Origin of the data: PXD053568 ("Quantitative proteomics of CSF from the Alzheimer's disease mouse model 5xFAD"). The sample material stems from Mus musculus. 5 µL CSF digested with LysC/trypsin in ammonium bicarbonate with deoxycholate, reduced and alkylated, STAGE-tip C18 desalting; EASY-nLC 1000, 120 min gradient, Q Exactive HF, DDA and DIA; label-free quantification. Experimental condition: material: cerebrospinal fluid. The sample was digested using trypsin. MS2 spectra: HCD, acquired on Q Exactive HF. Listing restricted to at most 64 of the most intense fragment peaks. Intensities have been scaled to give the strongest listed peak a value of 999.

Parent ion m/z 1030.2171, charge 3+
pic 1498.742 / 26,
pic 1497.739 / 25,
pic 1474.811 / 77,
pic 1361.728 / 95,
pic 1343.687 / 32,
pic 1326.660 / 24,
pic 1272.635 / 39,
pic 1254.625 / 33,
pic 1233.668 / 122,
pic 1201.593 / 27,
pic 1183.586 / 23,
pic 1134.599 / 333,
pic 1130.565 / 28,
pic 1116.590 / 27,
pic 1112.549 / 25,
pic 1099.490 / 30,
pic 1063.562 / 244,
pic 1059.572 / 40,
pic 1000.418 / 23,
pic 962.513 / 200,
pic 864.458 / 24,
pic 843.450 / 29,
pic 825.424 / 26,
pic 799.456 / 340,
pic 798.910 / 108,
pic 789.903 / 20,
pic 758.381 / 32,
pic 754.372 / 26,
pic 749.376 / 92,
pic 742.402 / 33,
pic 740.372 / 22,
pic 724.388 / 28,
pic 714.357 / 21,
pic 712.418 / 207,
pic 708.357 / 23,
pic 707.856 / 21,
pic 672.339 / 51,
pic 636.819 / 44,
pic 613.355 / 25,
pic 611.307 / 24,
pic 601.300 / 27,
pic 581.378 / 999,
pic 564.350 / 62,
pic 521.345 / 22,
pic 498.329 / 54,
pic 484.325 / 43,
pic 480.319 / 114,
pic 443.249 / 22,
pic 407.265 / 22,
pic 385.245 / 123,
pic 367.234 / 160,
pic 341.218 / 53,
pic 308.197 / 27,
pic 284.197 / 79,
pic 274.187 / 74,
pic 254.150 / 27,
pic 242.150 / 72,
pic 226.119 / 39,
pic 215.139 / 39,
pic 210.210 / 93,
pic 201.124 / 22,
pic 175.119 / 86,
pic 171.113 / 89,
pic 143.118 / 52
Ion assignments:
| m/z | ion |
|---|---|
| 175.119 | y(1) +R |
| 274.187 | y(2) +V |
| 484.325 | y(4) +PI |
| 581.378 | y(5) +P |
| 712.418 | y(6) +M |
| 799.456 | y(7) +S |
| 962.513 | y(8) +Y |
| 1063.562 | y(9) +T |
| 1134.599 | y(10) +A |
| 1233.668 | y(11) +V |
| 1361.728 | y(12) +Q |
| 1474.811 | y(13) +L |
| 171.113 | b(2) +AV |
| 284.197 | b(3) +L |
| 385.245 | b(4) +T |
| 498.329 | b(5) +I |
| 613.355 | b(6) +D |
| 742.402 | b(7) +E |
| 843.450 | b(8) +T |
| 1130.565 | b(11) +GTE |
| 1201.593 | b(12) +A |
| 1272.635 | b(13) +A |
| 564.350 | y(5)-17 |
| 1116.590 | y(10)-18 |
| 367.234 | b(4)-18 |
| 480.319 | b(5)-18 |
| 724.388 | b(7)-18 |
| 1112.549 | b(11)-18 |
| 1183.586 | b(12)-18 |
| 1254.625 | b(13)-18 |
| 1497.739 | b(16)-18 |
| 143.118 | a(2) |
| 201.124 | int TV |
| 215.139 | int LT |
| 242.150 | int LQ |
| 308.197 | int PPI |
| 341.218 | int VLQ |
| 407.265 | int PPIV |
| 443.249 | int LTID |
| 1498.742 | b(16)-18 iso1 |
Proposed peptides: {"AVLTIDETGTEAAAATVLQVATYSMPPIVR": "firm, 99%"}
Mods: none
Elemental formula: C136H226N34O45S
Calculated monoisotopic mass: 3087.6162 Da
Cleavages seen: 22 of 29
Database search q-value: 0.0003
Protein match: Alpha-1-antitrypsin 1-4 (Serpina1d, Q00897)
Location: 355-384
Species: Mus musculus
Observed mass: 3087.629 Da